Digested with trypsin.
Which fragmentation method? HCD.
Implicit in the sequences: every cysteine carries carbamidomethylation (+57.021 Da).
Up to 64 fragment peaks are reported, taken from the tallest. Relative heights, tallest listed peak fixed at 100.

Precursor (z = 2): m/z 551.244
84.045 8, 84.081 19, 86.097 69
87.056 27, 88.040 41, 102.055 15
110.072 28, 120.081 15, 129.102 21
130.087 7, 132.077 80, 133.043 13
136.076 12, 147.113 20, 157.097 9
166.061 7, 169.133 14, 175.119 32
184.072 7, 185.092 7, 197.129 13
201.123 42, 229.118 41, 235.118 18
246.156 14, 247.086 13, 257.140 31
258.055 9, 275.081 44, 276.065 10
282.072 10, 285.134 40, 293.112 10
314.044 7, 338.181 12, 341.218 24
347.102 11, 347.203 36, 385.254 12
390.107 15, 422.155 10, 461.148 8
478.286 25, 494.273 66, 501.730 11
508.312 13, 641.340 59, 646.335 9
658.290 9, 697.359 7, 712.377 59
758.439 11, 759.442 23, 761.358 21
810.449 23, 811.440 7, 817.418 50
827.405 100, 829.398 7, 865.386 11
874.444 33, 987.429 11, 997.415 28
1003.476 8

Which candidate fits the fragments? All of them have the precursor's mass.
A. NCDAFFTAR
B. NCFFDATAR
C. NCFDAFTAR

NCDAFFTAR (A). b and y ions matched: 11 for A, 7 for B and 8 for C.

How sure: 0.99
Fragment assignments: 175.119 -> y1, 246.156 -> y2, 347.203 -> y3, 494.273 -> y4, 641.340 -> y5, 712.377 -> y6, 827.405 -> y7, 987.429 -> y8, 275.081 -> b2, 390.107 -> b3, 461.148 -> b4, 258.055 -> b2-NH3, 87.056 -> a1, 247.086 -> a2, 347.102 -> int. CDA, 88.040 -> immonium D, 120.081 -> immonium F, 133.043 -> immonium C(cam)